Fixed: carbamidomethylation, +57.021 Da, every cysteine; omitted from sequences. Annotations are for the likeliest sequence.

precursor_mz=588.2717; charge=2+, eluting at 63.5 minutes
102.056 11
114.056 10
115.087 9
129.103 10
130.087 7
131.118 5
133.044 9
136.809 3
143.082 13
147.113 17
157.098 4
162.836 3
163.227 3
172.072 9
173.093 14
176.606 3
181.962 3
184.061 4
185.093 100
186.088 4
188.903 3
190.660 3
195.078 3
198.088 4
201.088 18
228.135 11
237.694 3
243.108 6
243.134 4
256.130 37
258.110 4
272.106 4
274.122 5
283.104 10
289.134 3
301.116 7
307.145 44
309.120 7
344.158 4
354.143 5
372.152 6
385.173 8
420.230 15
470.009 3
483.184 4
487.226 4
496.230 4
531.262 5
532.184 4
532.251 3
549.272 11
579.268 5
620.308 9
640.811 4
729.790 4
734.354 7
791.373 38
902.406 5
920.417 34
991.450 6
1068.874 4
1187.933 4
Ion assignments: b2 = 185.093; y2 = 307.145; y7 = 791.373; b3 = 256.130; y8 = 920.417; internal-AE = 201.088; y1 = 147.113; y3 = 420.230; internal-AE-CO = 173.093; internal-AA = 143.082; y4 = 549.272; immonium E = 102.056; a3 = 228.135; internal-EGN-H2O = 283.104; y1-H2O = 129.103; b1 = 114.056; immonium C(cam) = 133.044; y5 = 620.308; internal-AA-CO = 115.087; internal-GN = 172.072; b4 = 385.173; y1-NH3 = 130.087; y6 = 734.354; internal-EGN = 301.116; internal-GNA = 243.108; internal-AEGN = 372.152; y9 = 991.450; parent-H2O^2 = 579.268; y8-H2O = 902.406; internal-LC = 274.122; y4-H2O = 531.262; a2 = 157.098; internal-NA = 186.088; internal-AEG = 258.110; internal-EL = 243.134; y9-H2O^2 = 487.226; y9^2 = 496.230; y2-H2O = 289.134; y4-NH3 = 532.251
Best hit: (ac)-AAAEGNAELCK 99%
Modified residues: acetylation on the N-terminus; Elemental formula: C47H78N14O19S; Protein match: BMA-MYO-3 (Bma-myo-3, A0A1P6BIP7); Location: 2-12; Measured neutral mass: 1174.529 Da; Order taken from the database: none

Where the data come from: Species: Brugia malayi. Sample conditions: material: whole worms; time: adult male; treatment: PNGase F deglycosylation in 18O water; extract: total tryptic peptides (no enrichment). Cleavage enzyme: trypsin. MS/MS acquired on Q Exactive.